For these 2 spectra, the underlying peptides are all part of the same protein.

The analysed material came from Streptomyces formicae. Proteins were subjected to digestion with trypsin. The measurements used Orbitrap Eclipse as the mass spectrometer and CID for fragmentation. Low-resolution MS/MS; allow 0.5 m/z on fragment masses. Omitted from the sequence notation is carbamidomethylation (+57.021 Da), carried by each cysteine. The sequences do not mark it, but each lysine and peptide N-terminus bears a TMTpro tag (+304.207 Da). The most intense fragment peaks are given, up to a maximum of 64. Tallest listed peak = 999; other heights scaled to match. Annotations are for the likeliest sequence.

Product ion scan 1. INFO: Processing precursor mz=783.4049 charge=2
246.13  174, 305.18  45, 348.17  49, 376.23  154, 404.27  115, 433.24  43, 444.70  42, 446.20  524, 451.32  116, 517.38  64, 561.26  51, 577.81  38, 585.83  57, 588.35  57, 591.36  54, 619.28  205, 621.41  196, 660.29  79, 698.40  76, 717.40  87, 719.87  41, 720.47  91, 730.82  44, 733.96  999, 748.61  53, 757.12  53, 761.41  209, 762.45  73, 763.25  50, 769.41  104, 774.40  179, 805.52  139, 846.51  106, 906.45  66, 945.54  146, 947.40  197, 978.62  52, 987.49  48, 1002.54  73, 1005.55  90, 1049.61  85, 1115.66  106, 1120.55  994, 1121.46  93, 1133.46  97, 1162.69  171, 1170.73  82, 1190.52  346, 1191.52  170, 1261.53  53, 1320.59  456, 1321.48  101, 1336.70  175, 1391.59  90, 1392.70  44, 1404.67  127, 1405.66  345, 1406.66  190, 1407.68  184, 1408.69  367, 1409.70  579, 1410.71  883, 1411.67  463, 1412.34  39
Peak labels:
b7 1120.55
y4 446.20
b9 1320.59
y10 1190.52
y7 761.41
b3 619.28
y8 947.40
precursor-H2O 2+ 774.40
y2 246.13
b1 376.23
b4 805.52
b9 M+1 1321.48
y9 1133.46
b7 M+1 1121.46
b6 1005.55
b10 1391.59
y6 660.29
y7 M+1 762.45
b5 906.45
a3 591.36
y5 561.26
a1 348.17
b6-H2O 987.49
b10 M+1 1392.70
b2 433.24
Interpretation: AGWWTVDAEAR
How sure: 0.99

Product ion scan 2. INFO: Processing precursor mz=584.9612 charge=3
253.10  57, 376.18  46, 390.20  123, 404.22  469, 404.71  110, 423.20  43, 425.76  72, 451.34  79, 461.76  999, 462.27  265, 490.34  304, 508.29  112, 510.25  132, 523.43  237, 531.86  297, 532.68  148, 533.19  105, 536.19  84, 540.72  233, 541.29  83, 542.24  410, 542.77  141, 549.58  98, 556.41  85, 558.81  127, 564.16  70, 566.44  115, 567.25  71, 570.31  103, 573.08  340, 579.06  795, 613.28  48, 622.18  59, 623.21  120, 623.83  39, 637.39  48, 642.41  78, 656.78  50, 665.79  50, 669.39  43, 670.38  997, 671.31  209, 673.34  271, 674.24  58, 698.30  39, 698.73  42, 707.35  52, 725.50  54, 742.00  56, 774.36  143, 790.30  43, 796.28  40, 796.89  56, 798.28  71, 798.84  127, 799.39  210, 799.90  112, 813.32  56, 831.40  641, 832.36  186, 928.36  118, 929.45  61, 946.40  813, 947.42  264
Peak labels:
b5 2+ 461.76
b3 670.38
y8 946.40
precursor-H2O 3+ 579.06
y7 831.40
b4 2+ 404.22
y9 2+ 542.24
b6 2+ 490.34
b7-H2O 2+ 531.86
y5 673.34
y8 M+1 947.42
b2 523.43
b7 2+ 540.72
b3 M+1 671.31
y7 M+1 832.36
y6 774.36
y4 510.25
y9-H2O 2+ 533.19
a3 642.41
y5 M+1 674.24
b10-H2O 2+ 707.35
b9 2+ 665.79
b9-H2O 2+ 656.78
b8-H2O 2+ 613.28
b1 376.18
y3 423.20
Interpretation: AFFHDGTYSTFR
How sure: 0.99

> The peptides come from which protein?
Malto-oligosyltrehalose trehalohydrolase (KY5_6305c, A0A291QIP3).

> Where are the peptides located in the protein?
AGWWTVDAEAR (31-41), AFFHDGTYSTFR (342-353).

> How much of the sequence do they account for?
23 of 581 residues, which is 4%.